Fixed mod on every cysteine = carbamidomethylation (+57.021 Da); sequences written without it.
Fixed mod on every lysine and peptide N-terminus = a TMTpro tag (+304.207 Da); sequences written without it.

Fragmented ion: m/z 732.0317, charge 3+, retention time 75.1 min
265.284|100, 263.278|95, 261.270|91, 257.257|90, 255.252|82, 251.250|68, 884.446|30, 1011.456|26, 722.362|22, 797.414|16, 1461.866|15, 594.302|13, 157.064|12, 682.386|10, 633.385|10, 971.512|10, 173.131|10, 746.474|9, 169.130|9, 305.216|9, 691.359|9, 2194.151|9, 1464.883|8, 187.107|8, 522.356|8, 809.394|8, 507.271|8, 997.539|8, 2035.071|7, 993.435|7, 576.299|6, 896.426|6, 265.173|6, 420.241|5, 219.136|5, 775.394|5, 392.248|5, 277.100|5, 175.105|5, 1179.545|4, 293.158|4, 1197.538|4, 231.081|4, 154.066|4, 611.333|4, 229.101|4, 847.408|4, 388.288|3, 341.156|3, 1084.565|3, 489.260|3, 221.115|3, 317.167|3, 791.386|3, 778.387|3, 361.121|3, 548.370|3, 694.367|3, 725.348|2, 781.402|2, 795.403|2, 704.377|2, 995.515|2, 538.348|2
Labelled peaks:
522.356  y2
682.386  y3
797.414  y4
884.446  y5
1084.565  y7
420.241  b1
507.271  b2
594.302  b3
722.362  b4
809.394  b5
896.426  b6
1011.456  b7
489.260  b2-H2O
576.299  b3-H2O
791.386  b5-H2O
993.435  b7-H2O
1179.545  b9-H2O
392.248  a1
694.367  a4
781.402  a5
795.403  internal SDCK
305.216  whole tag
Matches:
#1 DSSQSSDVSLSDCKA - 99%
Calculated mass: 2193.0716 Da
Explained intensity: 21%
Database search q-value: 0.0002

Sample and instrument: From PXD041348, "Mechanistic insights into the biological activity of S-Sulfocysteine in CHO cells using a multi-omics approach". Source organism: Cricetulus griseus. The sample was digested using trypsin. Instrument | timsTOF Pro.